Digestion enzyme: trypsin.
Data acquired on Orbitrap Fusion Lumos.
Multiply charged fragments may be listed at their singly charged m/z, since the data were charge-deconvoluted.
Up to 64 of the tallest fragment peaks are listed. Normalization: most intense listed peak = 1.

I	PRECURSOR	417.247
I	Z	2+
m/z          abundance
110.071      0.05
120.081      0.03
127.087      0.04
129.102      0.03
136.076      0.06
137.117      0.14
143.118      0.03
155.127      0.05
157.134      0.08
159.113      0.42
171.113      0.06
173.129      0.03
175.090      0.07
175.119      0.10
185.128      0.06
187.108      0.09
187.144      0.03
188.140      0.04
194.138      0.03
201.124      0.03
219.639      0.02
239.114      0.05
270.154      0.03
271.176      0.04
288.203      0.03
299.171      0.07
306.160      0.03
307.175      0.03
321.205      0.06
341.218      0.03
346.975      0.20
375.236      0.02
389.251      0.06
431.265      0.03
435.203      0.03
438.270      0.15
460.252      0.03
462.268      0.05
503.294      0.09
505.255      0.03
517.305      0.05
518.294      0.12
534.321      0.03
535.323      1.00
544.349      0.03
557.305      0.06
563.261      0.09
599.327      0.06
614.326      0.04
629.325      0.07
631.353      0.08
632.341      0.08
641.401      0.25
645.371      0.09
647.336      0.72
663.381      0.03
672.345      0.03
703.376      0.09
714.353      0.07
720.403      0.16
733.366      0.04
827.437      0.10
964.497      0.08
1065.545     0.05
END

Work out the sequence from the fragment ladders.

Converting the precursor at m/z 417.247 (2+) to neutral mass gives 832.479 Da.

y ions in order from the C-terminus, measured from water plus a proton (19.018):
y1 185.128: +166.110 = R(+10.01)
y? 341.218: +156.090 = a gap consistent with R, or G + V
y? 438.270: +97.052 = P
y? 535.323: +97.053 = P
y? 663.381: +128.058 = Q
y? 720.403: +57.022 = G
Mass difference, last y ion to MH+: 113.08 = L/I

Here is the b series, read from the N-terminus and starting from a proton (1.007):
b2 171.113: +170.106 = a gap consistent with A + V, or G + L/I
b3 299.171: +128.058 = Q

From these steps alone: LGQPP[156.090]R(+10). L stands for leucine or isoleucine, which have the same mass.

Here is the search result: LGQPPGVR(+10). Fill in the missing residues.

156.090 = GV (calculated 156.090)
The whole peptide comes to 832.479 Da, against 832.479 measured.

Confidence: confident
Fragment assignments:
* 185.128 = y1
* 341.218 = y3
* 438.270 = y4
* 219.639 = y4^2
* 535.323 = y5
* 663.381 = y6
* 720.403 = y7
* 171.113 = b2
* 299.171 = b3
* 518.294 = y5-NH3
* 703.376 = y7-NH3
* 631.353 = b7-H2O
* 632.341 = b7-NH3
* 143.118 = a2
* 271.176 = a3